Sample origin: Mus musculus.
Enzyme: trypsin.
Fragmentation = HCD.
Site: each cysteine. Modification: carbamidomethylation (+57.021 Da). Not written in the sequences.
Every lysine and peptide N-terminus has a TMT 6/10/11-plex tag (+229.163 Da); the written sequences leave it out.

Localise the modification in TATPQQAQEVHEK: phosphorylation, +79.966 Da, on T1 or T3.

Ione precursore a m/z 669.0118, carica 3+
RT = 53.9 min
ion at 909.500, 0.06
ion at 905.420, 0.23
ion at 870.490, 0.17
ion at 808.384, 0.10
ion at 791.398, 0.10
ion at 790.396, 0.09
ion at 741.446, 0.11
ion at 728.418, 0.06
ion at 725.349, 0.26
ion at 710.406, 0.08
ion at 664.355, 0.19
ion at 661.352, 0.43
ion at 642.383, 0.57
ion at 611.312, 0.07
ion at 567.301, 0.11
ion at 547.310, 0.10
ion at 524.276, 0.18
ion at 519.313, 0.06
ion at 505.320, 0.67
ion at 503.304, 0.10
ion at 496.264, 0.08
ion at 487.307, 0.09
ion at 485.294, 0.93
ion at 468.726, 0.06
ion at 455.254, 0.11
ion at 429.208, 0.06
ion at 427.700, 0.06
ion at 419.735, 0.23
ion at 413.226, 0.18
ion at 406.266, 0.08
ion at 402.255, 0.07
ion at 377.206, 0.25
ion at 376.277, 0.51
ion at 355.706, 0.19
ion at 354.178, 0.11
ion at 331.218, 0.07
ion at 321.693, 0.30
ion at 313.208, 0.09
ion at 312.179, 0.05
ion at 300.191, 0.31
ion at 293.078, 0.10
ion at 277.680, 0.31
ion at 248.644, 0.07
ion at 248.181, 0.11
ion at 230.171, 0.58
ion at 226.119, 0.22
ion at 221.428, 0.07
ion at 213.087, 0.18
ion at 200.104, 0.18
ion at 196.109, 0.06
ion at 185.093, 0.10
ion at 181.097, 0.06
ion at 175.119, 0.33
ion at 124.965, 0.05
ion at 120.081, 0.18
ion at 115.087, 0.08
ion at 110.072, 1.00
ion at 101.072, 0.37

The modification sits at T3, so the peptide is TAT[Phospho]PQQAQEVHEK. There is a fit between b1 at 331.218 and b2 at 402.255 and T3, and none between b1 at 331.218 and b2 at 402.255 and T1.

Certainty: confident
Peak labels: 376.277 [y1]; 505.320 [y2]; 642.383 [y3]; 321.693 [y3++]; 741.446 [y4]; 870.490 [y5]; 331.218 [b1]; 402.255 [b2]; 808.384 [b5]; 487.307 [y2-H2O]; 485.294 [b3-H3PO4]; 710.406 [b5-H3PO4]; 909.500 [b7-H3PO4]; 200.104 [int. QA]; 226.119 [int. PQ]; 354.178 [int. PQQ]; 101.072 [Q immonium]; 110.072 [H immonium]; 230.171 [intact tag]